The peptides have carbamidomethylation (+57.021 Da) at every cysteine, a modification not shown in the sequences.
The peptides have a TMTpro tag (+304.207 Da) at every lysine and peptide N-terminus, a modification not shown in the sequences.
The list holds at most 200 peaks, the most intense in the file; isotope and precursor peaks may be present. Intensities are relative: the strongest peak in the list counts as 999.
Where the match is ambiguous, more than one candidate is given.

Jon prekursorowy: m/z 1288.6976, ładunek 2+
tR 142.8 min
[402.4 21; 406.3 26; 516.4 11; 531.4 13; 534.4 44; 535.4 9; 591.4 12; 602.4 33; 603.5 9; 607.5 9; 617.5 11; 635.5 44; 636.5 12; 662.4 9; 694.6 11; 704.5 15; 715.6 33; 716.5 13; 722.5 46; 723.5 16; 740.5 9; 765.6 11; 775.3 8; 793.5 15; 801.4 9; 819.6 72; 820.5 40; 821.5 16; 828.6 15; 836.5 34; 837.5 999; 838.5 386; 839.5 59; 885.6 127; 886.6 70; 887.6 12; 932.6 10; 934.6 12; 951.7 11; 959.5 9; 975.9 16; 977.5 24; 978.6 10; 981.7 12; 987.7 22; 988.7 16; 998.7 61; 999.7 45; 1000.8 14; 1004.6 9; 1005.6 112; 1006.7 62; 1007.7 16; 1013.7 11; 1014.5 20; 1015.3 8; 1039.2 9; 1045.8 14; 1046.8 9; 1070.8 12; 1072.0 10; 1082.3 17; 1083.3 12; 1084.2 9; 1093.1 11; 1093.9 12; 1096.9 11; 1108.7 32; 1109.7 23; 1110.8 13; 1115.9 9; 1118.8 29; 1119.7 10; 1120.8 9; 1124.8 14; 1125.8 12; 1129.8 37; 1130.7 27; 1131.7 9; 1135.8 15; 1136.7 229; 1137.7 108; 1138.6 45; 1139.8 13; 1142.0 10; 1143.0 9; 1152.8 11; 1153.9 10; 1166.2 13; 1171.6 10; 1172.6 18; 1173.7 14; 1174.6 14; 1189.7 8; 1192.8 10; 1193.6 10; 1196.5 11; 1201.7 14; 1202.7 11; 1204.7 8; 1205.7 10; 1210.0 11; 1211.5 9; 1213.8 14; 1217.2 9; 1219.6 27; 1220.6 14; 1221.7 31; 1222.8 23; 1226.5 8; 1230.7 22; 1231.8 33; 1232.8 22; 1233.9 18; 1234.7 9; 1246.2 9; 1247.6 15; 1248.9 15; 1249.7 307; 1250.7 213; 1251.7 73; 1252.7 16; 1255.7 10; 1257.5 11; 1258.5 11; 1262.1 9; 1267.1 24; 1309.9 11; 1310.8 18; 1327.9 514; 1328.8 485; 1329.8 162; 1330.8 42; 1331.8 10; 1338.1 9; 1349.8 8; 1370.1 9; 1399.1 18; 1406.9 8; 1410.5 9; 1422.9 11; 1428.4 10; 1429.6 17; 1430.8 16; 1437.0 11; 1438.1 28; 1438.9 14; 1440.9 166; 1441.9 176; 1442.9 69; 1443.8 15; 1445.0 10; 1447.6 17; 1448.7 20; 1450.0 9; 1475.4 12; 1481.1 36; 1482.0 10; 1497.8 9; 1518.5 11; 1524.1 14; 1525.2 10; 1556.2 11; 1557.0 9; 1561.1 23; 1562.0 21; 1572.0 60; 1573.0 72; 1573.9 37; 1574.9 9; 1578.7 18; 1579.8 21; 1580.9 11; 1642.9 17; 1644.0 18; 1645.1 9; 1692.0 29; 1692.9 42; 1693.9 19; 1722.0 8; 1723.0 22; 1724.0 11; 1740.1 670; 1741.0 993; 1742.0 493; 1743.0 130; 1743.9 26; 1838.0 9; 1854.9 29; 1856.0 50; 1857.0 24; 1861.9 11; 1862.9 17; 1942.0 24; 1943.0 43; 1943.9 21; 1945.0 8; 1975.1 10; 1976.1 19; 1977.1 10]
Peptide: TQTSDPAMLPTMIGLLAEAGVR (confident, 99%)
Theoretical neutral mass: 2575.3674 Da
Precursor error: +5.1 ppm
Explained intensity: 58%
Cleavages seen: 15 of 21
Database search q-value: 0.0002
Protein's organism: Homo sapiens
Observed mass: 2575.381 Da
Order not fixed by the main ion series: P6-A7, G14-L15, A17-E18, A19-R22
Annotated peaks: 837.5 = b5, 1740.1 = y17, 1327.9 = y13, 1328.8 = y13 iso1, 838.5 = b5 iso1, 1249.7 = b9, 1136.7 = b8, 1250.7 = b9 iso1, 1441.9 = y14 iso1, 1440.9 = y14, 885.6 = y9, 1005.6 = b7, 1137.7 = b8 iso1, 819.6 = b5-H2O, 1573.0 = y15 iso1, 886.6 = y9 iso1, 1006.7 = b7 iso1, 998.7 = y10, 1572.0 = y15, 722.5 = b4, 999.7 = y10 iso1, 635.5 = b3, 534.4 = b2, 1129.8 = y11, 1231.8 = b9-H2O, 715.6 = y7, 602.4 = y6, 1108.7 = a8, 1221.7 = a9, 1692.0 = b13, 1118.8 = b8-H2O, 1854.9 = y18, 1130.7 = y11 iso1, 406.3 = b1, 1942.0 = y19, 1723.0 = y17-NH3, 987.7 = b7-H2O, 1230.7 = y12, 402.4 = y4, 988.7 = b7-H2O iso1, 723.5 = b4 iso1, 716.5 = y7 iso1, 636.5 = b3 iso1, 1724.0 = y17-NH3 iso1, 603.5 = y6 iso1, 535.4 = b2 iso1

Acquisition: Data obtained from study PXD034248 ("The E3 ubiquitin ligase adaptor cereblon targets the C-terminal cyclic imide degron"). Organism(s): Homo sapiens. Enzyme: trypsin. Peptide fragmentation: CID. MS2 resolution: low (0.5 m/z tolerance).